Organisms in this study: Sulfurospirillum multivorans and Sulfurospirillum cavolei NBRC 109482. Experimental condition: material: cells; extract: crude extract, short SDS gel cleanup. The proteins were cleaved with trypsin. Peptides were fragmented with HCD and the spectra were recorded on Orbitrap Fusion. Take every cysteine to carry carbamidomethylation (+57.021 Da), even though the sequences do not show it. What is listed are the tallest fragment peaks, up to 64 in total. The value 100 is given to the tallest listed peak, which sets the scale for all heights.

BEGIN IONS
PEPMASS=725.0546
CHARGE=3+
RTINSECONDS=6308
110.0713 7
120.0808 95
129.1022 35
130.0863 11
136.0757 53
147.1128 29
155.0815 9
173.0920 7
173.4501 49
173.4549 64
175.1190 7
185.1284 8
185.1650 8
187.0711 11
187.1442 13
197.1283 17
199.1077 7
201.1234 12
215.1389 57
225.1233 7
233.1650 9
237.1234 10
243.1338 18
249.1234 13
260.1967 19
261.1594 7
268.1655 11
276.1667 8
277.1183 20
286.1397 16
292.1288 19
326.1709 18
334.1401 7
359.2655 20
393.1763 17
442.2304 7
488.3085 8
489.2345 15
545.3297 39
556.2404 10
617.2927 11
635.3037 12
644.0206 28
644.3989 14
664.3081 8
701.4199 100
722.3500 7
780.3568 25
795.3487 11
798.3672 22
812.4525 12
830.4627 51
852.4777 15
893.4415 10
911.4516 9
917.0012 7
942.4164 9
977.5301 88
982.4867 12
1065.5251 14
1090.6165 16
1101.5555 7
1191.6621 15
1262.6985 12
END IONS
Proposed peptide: EITYQYIATLFEGVGEVLK (very strong)
Formula: C102H157N21O31
Theoretical neutral mass: 2172.1354 Da
Protein match: Pyrroline-5-carboxylate reductase (proC, A0AA86E0F0)
Protein's organism: Sulfurospirillum multivorans
Peak identities: 147.11 -> y1 | 260.20 -> y2 | 359.27 -> y3 | 488.31 -> y4 | 545.33 -> y5 | 644.40 -> y6 | 701.42 -> y7 | 830.46 -> y8 | 977.53 -> y9 | 1090.62 -> y10 | 1191.66 -> y11 | 1262.70 -> y12 | 243.13 -> b2 | 635.30 -> b5 | 798.37 -> b6 | 911.45 -> b7 | 982.49 -> b8 | 129.10 -> y1-H2O | 130.09 -> y1-NH3 | 812.45 -> y8-H2O | 225.12 -> b2-H2O | 326.17 -> b3-H2O | 489.23 -> b4-H2O | 617.29 -> b5-H2O | 780.36 -> b6-H2O | 893.44 -> b7-H2O | 1065.53 -> b9-H2O | 215.14 -> a2 | 155.08 -> internal AT-H2O | 173.09 -> internal AT | 185.13 -> internal IA | 187.07 -> internal EG | 233.17 -> internal LF-CO | 249.12 -> internal FE-CO | 261.16 -> internal LF | 277.12 -> internal FE | 286.14 -> internal EGV | 292.13 -> internal YQ | 334.14 -> internal FEG | 393.18 -> internal TYQ | 556.24 -> internal TYQY | 120.08 -> imm(F) | 136.08 -> imm(Y)